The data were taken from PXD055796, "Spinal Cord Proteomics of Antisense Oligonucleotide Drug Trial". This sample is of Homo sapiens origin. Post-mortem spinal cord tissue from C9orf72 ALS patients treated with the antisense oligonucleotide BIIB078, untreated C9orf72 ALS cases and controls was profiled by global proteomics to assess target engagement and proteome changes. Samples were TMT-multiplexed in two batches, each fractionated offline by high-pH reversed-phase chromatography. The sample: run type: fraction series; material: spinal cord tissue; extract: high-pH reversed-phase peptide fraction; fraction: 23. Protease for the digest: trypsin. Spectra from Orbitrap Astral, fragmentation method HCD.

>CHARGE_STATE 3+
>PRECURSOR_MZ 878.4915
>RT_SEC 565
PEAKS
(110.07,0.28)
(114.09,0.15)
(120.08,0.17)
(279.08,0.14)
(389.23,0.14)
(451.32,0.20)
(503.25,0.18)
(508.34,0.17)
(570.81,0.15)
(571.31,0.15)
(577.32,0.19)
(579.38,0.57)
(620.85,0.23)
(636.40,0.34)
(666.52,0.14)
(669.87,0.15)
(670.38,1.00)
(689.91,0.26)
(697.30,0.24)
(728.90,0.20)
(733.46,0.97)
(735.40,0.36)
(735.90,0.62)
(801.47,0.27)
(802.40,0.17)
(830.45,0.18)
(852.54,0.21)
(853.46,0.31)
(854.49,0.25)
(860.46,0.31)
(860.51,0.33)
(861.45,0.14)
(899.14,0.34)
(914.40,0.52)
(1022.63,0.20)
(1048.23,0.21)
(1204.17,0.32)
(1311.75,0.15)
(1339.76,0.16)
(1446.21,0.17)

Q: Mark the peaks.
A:
y1 451.32
y2 508.34
y3 579.38
y4 636.40
y5 733.46
b2 852.54
b4++ 571.31
b5++ 620.85
b6 1339.76
b6++ 670.38
b7++ 735.90
a6 1311.75
int MM[Oxidation] 279.08

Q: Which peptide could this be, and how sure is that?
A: [TMTpro]-K[TMTpro]DC[Carbamidomethyl]EVVMM[Oxidation]IGLPGAGK[TMTpro]
How sure: 95%

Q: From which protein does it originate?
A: Heterogeneous nuclear ribonucleoprotein U (HNRNPU, Q00839), residues 495 to 510.

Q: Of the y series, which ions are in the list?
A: y1, y2, y3, y4 and y5.